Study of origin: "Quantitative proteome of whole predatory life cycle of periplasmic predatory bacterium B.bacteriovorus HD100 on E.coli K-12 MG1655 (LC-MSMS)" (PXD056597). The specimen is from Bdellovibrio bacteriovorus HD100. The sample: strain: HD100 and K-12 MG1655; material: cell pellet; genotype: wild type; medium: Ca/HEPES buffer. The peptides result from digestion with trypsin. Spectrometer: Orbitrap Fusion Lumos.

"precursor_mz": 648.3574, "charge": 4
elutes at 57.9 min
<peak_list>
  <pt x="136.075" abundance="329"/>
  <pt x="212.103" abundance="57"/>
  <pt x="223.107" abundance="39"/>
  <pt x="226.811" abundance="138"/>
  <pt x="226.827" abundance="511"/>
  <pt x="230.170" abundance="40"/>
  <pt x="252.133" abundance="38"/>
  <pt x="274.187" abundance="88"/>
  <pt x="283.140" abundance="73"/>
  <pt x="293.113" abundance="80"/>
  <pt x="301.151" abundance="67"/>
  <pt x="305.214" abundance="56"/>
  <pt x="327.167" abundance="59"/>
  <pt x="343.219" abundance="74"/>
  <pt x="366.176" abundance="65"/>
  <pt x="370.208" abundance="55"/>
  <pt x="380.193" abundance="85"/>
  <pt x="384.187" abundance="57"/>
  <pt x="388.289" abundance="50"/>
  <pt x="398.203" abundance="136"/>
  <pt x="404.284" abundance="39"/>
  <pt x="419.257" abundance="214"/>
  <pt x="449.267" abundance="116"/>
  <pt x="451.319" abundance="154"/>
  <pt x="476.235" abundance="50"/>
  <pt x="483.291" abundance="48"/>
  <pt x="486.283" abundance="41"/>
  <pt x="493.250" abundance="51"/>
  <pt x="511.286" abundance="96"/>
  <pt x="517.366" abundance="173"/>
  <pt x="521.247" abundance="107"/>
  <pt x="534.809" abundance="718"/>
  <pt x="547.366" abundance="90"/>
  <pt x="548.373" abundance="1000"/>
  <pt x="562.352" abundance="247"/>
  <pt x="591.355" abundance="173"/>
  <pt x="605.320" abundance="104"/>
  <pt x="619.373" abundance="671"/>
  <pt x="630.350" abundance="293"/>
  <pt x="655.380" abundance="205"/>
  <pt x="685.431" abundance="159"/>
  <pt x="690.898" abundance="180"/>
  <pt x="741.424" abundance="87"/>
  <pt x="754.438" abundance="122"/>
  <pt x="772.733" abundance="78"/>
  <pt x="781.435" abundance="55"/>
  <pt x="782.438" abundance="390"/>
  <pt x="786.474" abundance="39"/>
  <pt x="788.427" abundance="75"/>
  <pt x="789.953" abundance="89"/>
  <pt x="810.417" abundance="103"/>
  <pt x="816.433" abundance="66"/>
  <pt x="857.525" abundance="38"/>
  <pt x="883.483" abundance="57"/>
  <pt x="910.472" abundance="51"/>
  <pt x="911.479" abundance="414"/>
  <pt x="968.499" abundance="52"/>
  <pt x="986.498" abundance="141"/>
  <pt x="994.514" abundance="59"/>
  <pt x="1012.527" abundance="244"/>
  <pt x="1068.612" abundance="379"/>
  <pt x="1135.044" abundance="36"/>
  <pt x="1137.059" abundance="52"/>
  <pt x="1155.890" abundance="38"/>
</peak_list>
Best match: [+304.2071]-SGIGYETPTAGAIPNATHPK[+304.2071] - 99%
Modified residues: a TMTpro tag on the N-terminus and a TMTpro tag on K20 | Precursor error: -1.7 ppm | Explained intensity: 70% | Bonds covered: 16 of 19 | Source protein: Fibronectin type-III domain-containing protein (Bd3027, Q6MIW8) | Protein's organism: Bdellovibrio bacteriovorus | Observed mass: 2589.400 Da
Assigned peaks: 451.319 [y1] | 548.373 [y2] | 685.431 [y3] | 343.219 [y3++] | 786.474 [y4] | 486.283 [y6++] | 1068.612 [y7] | 534.809 [y7++] | 591.355 [y8++] | 655.380 [y10++] | 690.898 [y11++] | 741.424 [y12++] | 789.953 [y13++] | 449.267 [b2] | 562.352 [b3] | 619.373 [b4] | 782.438 [b5] | 911.479 [b6] | 1012.527 [b7] | 781.435 [y13-NH3++] | 994.514 [b7-H2O] | 754.438 [a5] | 883.483 [a6] | 212.103 [int. PN] | 283.140 [int. PNA] | 293.113 [int. YE] | 301.151 [int. TAGA] | 327.167 [int. PTAG] | 384.187 [int. PNAT] | 398.203 [int. PTAGA] | 511.286 [int. PTAGAI] | 521.247 [int. PNATH] | 136.075 [immonium Y] | 305.214 [cleaved tag]